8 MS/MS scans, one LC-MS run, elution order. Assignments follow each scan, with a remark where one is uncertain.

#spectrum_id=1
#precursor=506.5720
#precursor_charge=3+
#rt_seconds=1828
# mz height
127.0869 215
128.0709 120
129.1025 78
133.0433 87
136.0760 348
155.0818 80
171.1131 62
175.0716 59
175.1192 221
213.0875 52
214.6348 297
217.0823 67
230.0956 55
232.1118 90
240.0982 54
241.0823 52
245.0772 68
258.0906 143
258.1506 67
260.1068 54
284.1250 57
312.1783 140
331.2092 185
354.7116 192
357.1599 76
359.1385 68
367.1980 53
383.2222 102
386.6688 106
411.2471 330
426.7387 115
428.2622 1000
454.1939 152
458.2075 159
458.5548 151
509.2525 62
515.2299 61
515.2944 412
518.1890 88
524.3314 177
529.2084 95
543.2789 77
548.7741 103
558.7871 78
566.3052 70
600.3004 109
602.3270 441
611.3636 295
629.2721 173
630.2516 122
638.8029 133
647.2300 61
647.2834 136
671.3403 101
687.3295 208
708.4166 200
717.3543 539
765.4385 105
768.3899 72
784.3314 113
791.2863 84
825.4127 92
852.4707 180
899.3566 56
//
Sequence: [+43.0058]-TPC[+57.0215]VGDKDSSPGVR 80%; else TPC[+57.0215]VGDK[+43.0058]DSSPGVR 10%
Localization is not certain.
Assignments under the best match:
- 428.26: y(4)
- 717.35: y(7)
- 602.33: y(6)
- 515.29: y(5)
- 214.63: y(4)^2
- 175.12: y(1)
- 687.33: y(13)^2
- 331.21: y(3)
- 458.55: y(13)^3
- 638.80: y(12)^2
- 784.33: b(7)-NH3
- 529.21: PC[+57.0215]VGD internal
- 133.04: immonium C(cam)
- 558.79: y(11)^2
- 357.16: PC[+57.0215]V internal
- 258.15: y(5)^2
- 509.25: y(10)^2
- 899.36: b(8)-NH3
Apparently also in the isolation window: QEYDESGPSIVHR, 3+, precursor 506.24. Ions: y(2) 312.18, y(3) 411.25, y(4) 524.33, y(5) 611.36, y(6) 708.42, y(7) 765.44, y(8) 852.47

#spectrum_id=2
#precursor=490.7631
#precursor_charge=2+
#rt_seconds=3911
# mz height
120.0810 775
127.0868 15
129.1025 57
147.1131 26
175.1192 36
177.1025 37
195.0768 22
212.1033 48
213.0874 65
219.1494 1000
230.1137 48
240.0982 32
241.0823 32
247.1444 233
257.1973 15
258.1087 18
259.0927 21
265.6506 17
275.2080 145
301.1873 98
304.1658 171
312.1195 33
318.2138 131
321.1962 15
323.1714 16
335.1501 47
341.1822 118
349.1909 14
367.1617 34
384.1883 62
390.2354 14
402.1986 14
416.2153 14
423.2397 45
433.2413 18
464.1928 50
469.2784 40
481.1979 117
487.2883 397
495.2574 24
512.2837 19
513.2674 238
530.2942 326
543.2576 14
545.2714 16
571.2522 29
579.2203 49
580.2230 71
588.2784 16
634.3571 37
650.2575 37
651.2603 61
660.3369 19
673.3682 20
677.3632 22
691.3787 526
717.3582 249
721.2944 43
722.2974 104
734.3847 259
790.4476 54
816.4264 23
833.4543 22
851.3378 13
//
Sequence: FVGFPDK[+43.0058]K 90%
Chemical formula: C47H69N11O12; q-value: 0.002; Residues whose order the peaks leave open: none
Assignments:
- 219.15: a(2)
- 120.08: immonium F
- 530.29: y(4)
- 734.38: y(6)
- 717.36: y(6)-NH3
- 513.27: y(4)-NH3
- 247.14: b(2)
- 304.17: b(3)
- 318.21: y(2)
- 301.19: y(2)-NH3
- 213.09: PD internal
- 384.19: PDK[+43.0058] internal
- 129.10: y(1)-H2O
- 147.11: y(1)
- 816.43: y(7)-NH3
- 677.36: y(5)
- 833.45: y(7)
- 512.28: y(4)-H2O
- 660.34: y(5)-NH3
- 433.24: y(3)
- 265.65: y(4)^2
- 416.22: y(3)-NH3

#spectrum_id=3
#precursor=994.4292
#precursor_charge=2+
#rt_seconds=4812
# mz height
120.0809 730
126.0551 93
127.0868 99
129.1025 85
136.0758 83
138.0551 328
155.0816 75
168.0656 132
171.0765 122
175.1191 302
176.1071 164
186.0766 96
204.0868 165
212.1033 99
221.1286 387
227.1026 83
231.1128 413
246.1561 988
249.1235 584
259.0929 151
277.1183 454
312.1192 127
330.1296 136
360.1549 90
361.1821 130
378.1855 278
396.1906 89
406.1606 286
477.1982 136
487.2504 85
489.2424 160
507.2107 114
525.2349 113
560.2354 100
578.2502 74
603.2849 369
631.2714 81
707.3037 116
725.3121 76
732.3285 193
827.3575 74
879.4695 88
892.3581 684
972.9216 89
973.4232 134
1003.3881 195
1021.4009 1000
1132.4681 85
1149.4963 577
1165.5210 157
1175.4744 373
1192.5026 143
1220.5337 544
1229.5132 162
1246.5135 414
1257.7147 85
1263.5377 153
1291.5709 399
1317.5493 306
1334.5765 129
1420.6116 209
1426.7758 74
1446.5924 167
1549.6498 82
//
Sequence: FTFEEAAK[+43.0058]EC[+57.0215]ENQDAR 90%
Chemical formula: C82H122N24O32S; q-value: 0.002; Residues whose order the peaks leave open: F1-T2
Assignments:
- 1021.40: y(8)
- 246.16: y(2)
- 120.08: immonium F
- 892.36: y(7)
- 249.12: b(2)
- 277.12: FE internal
- 1246.51: y(10)-NH3
- 231.11: b(2)-H2O
- 221.13: a(2)
- 1175.47: y(9)-NH3
- 603.28: y(5)
- 1317.55: y(11)-NH3
- 175.12: y(1)
- 406.16: FEE internal
- 378.19: b(3)-H2O
- 1003.39: y(8)-H2O
- 732.33: y(6)
- 1446.59: y(12)-NH3
- 489.24: y(4)
- 1263.54: y(10)
- 259.09: EE internal
- 1192.50: y(9)
- 330.13: EEA internal
- 477.20: FEEA internal
- 361.18: y(3)
- 1334.58: y(11)
- 312.12: EEA-H2O internal
- 707.30: b(6)-H2O
- 507.21: TFEE internal
- 525.23: b(4)
- 396.19: b(3)
- 725.31: b(6)

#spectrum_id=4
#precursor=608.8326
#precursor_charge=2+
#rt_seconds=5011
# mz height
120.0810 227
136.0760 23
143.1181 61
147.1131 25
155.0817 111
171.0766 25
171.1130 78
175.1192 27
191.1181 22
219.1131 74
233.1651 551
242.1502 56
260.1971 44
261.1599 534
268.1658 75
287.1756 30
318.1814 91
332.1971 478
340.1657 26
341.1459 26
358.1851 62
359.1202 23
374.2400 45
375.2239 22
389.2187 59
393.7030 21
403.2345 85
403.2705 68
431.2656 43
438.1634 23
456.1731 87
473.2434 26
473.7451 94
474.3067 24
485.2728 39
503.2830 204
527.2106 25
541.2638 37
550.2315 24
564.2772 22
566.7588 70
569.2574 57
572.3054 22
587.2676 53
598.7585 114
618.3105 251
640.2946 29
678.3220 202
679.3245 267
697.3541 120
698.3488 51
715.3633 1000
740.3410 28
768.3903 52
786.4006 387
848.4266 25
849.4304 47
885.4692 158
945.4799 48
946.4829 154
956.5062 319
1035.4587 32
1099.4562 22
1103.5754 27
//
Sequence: LFAVAPN[+0.9840]Q[+0.9840]NLK 60%; else LFAVAPN[+0.9840]QN[+0.9840]LK 35%
Localization is not certain.
Assignments under the best match:
- 715.36: y(6)
- 233.17: a(2)
- 261.16: b(2)
- 332.20: b(3)
- 786.40: y(7)
- 956.51: y(9)
- 618.31: y(5)
- 120.08: immonium F
- 503.28: y(4)
- 885.47: y(8)
- 697.35: b(7)-NH3
- 318.18: FAV internal
- 456.17: PN[+0.9840]Q[+0.9840]N internal
- 171.11: AV internal
- 268.17: VAP internal
- 219.11: FA internal
- 403.27: a(4)
- 358.19: y(6)^2
- 143.12: AV-CO internal
- 389.22: FAVA internal
- 569.26: PN[+0.9840]Q[+0.9840]NL internal
- 242.15: AVA internal
- 374.24: y(3)
- 260.20: y(2)
- 431.27: b(4)
- 485.27: y(4)-H2O
- 1103.58: y(10)
- 147.11: y(1)
- 359.12: N[+0.9840]Q[+0.9840]N internal
- 191.12: FA-CO internal
- 393.70: y(7)^2

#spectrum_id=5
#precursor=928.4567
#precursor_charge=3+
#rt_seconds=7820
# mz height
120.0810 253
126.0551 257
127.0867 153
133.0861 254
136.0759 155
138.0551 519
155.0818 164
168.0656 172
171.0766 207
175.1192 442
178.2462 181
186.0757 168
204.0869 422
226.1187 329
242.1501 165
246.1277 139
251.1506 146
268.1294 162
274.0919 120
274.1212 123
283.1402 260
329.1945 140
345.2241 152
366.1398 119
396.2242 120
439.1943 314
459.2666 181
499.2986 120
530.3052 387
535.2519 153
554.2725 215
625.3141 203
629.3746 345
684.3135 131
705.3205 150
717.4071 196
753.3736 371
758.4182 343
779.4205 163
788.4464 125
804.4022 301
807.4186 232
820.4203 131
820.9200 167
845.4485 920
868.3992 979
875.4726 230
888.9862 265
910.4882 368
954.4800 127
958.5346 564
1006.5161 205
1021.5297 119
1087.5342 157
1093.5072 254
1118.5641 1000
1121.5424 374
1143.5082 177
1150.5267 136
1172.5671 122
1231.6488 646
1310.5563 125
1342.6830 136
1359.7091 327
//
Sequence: HLGM[+15.9949]VAQDPQGC[+57.0215]LQLC[+57.0215]LSEVANGLR via the M+1 peak 99%
Chemical formula: C115H192N36O38S3; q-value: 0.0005; Residues whose order the peaks leave open: H1-L2, G3-V5, P9-Q10, G23-L24
Assignments:
- 1118.56: y(10)
- 868.40: b(8)
- 845.45: y(8)
- 1231.65: y(11)
- 958.53: y(9)
- 175.12: y(1)
- 530.31: y(5)
- 753.37: b(7)
- 629.37: y(6)
- 758.42: y(7)
- 226.12: PQ internal
- 1359.71: y(12)
- 804.40: b(8)-CH4SO
- 283.14: PQG internal
- 1093.51: b(10)
- 554.27: b(5)
- 625.31: b(6)
- 459.27: y(4)
- 242.15: LQ internal
- 345.22: y(3)
- 251.15: b(2)
- 246.13: C[+57.0215]L-CO internal
- 1342.68: y(12)-NH3
- 1150.53: b(11)
- 684.31: PQGC[+57.0215]LQ internal
- 1310.56: b(12)
- 274.12: C[+57.0215]L internal

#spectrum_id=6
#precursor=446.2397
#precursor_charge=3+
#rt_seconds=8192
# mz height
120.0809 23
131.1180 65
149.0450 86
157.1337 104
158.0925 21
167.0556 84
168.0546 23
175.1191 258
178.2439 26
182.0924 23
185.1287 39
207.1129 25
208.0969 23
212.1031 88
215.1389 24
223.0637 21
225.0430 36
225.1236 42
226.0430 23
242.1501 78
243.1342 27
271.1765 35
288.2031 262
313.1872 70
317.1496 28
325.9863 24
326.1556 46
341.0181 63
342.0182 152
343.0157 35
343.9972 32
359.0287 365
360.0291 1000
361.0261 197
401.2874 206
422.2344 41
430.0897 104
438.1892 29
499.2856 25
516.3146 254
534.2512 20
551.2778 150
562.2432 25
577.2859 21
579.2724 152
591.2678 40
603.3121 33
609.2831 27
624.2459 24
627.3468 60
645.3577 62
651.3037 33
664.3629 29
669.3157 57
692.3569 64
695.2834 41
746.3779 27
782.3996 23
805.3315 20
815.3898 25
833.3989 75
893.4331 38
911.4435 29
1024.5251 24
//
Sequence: no reliable match

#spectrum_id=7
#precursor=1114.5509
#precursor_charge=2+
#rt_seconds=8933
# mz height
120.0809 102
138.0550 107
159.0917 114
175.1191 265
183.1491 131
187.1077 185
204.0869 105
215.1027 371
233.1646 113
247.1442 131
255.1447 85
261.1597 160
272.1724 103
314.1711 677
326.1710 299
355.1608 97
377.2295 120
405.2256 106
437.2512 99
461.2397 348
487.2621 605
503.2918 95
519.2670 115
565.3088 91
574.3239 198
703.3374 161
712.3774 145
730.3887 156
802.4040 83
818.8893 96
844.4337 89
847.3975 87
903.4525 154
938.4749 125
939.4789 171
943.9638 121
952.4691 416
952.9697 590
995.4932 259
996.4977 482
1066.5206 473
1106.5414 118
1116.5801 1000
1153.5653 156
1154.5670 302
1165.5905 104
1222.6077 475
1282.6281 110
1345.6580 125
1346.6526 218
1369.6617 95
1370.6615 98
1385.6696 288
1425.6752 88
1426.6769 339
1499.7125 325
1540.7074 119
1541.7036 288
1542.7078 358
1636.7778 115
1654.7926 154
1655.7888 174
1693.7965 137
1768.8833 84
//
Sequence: DVVFLIDGSQ[+0.9840]SAGPEFQYVR 95%
Chemical formula: C101H150N24O33; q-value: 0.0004; Residues whose order the peaks leave open: D1-V2, I6-Q10, S11-A12, P14-E15, Y18-V19
Assignments:
- 314.17: b(3)
- 215.10: b(2)
- 461.24: b(4)
- 175.12: y(1)
- 995.49: y(8)
- 574.32: b(5)
- 187.11: a(2)
- 1153.57: y(10)
- 712.38: y(5)
- 938.47: y(7)
- 120.08: immonium F
- 437.25: y(3)
- 355.16: AGPE internal
- 818.89: y(15)-H2O^2
- 565.31: y(4)

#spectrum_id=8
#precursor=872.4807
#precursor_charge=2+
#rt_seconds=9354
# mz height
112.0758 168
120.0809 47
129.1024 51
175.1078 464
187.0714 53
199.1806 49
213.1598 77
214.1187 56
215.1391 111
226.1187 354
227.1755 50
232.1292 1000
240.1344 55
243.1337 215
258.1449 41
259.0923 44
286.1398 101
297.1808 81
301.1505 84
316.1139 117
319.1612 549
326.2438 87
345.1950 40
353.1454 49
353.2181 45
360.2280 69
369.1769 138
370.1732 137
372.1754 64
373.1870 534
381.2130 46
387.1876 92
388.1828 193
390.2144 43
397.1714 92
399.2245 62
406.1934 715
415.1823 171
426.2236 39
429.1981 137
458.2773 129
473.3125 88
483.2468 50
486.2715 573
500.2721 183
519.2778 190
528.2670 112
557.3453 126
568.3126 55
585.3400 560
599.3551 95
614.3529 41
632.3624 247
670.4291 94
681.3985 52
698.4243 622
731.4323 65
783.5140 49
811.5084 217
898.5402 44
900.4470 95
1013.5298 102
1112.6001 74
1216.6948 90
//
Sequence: not identified

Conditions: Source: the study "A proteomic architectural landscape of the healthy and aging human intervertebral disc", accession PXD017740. This sample is of Homo sapiens origin. Proteins were cut into peptides with trypsin. Measured on Orbitrap Fusion Lumos (HCD).